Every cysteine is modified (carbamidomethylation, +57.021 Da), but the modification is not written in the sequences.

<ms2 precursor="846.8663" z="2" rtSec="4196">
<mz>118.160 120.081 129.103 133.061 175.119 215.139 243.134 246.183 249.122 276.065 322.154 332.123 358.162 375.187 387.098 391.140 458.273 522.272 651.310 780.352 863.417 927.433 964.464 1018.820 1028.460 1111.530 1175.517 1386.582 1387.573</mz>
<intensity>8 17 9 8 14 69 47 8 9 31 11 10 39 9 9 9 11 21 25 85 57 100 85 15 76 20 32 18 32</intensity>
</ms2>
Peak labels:
y1 +R: 175.119
y2 +M(+15.99): 322.154
y4 +SL: 522.272
y5 +E: 651.310
y6 +E: 780.352
y7 +F: 927.433
y8 +T: 1028.460
y9 +F: 1175.517
b2 +IE: 243.134
b3 +D: 358.162
y4-CH4SO: 458.273
a2: 215.139
int FT: 249.122
int DC: 276.065
immonium F: 120.081
Peptide call: IEDCFTFEESLM(+15.99)R, 99%
Modified residues: oxidation on M12
Calculated mass: 1691.7171 Da
Explained intensity: 66%
Cleavages seen: 10 of 12
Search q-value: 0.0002
Precursor neutral mass: 1691.718 Da

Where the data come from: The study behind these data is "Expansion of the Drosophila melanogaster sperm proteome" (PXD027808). Species: Drosophila melanogaster. The sample was digested using trypsin. The experiment used Q Exactive as its mass spectrometer.